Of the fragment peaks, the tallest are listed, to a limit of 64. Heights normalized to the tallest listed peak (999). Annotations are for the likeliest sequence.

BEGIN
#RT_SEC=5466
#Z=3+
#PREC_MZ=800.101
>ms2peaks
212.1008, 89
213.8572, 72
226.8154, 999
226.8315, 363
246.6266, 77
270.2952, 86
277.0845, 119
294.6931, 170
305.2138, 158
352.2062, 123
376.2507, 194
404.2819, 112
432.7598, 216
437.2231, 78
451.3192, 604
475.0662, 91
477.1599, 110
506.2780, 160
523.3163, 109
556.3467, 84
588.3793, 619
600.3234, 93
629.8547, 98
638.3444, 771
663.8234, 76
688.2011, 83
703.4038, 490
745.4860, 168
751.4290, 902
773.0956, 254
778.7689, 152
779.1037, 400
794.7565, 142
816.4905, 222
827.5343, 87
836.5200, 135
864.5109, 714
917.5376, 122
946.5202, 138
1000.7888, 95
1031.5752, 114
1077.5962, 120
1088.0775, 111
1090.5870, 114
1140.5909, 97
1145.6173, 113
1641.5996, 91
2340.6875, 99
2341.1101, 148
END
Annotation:
277.0845 internal M(ox)E
294.6931 y2 2+
305.2138 whole tag
352.2062 y3 2+
376.2507 b1
451.3192 y1
523.3163 b2
588.3793 y2
629.8547 y8 2+
638.3444 b3
703.4038 y3
751.4290 b4
778.7689 precursor-CH4SO 3+
779.1037 precursor-CH4SO 3+ isotope
816.4905 y4
836.5200 a5
864.5109 b5
917.5376 y5
1031.5752 y6
1140.5909 b7
1145.6173 y7
Peptide call: (tmtpro)-AFDIIM(ox)ELNNTLDHK(tmtpro)
Estimated probability: 99%
Other contenders: -
Modifications: a TMTpro tag on the N-terminus, oxidation on M6 and a TMTpro tag on K15
Monoisotopic mass: 2397.2859 Da
Backbone bonds with an ion: 13 of 14
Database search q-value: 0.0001
Protein: Flagellar secretion chaperone FliS (fliS, Q6MQ70)
Measured neutral mass: 2397.281 Da
Order not fixed by the main ion series: M6-E7

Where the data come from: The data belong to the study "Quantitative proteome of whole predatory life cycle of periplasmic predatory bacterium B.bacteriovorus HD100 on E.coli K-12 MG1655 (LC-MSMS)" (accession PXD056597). Source organism: Bdellovibrio bacteriovorus HD100. Enzymatic digestion was performed using trypsin. Instrument = Orbitrap Fusion Lumos.